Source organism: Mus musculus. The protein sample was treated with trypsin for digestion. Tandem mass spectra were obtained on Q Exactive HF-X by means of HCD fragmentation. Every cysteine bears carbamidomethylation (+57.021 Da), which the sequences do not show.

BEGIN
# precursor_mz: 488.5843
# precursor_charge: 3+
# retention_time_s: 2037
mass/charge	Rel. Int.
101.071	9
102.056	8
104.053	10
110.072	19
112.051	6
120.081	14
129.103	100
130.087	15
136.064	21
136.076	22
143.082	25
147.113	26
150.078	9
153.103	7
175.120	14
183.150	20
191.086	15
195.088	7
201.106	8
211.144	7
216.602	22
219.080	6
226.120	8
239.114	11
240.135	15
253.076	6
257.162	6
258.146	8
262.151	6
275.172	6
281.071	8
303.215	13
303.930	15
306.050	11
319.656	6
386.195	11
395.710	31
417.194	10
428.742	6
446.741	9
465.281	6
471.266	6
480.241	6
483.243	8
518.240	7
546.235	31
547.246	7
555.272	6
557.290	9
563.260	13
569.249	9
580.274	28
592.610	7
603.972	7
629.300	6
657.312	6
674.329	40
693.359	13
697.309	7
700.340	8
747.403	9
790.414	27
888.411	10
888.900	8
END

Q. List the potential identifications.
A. RMEEKPLSSMQK 0.99

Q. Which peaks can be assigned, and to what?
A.
101.071  Imm-Q
102.056  Imm-E
104.053  Imm-M
129.103  y1-H2O
130.087  y1-NH3
136.064  b2-NH3 2+
147.113  y1
257.162  y2-H2O
258.146  y2-NH3
275.172  y2
386.195  b6 2+
395.710  y7 2+
417.194  b3
518.240  a4
546.235  b4
580.274  y5
674.329  b5
693.359  y6
790.414  y7

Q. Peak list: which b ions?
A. b3, b4, b5 and b6.